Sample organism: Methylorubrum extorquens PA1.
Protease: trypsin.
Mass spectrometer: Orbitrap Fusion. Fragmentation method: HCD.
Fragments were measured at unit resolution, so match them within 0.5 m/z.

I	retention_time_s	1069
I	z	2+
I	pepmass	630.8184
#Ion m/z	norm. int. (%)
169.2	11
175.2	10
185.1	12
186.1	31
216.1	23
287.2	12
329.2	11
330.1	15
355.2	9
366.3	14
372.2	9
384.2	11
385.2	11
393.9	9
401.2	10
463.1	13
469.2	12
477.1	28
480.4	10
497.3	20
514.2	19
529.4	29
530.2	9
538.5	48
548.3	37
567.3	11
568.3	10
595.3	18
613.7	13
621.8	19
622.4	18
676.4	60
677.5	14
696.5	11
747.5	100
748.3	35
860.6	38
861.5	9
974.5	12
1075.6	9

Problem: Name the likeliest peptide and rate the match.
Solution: ANTNLAQATNSR 99%

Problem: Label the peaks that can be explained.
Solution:
y1 175.2
y4 477.1
y5 548.3
y6 676.4
y7 747.5
y8 860.6
y9 974.5
y10 1075.6
y10++ 538.5
y11++ 595.3
b2 186.1
b3 287.2
b4 401.2
b5 514.2
b2-NH3 169.2
b4-NH3 384.2
b5-NH3 497.3
b6-H2O 567.3
p-H2O++ 621.8
y6 M+1 677.5
y7 M+1 748.3
y8 M+1 861.5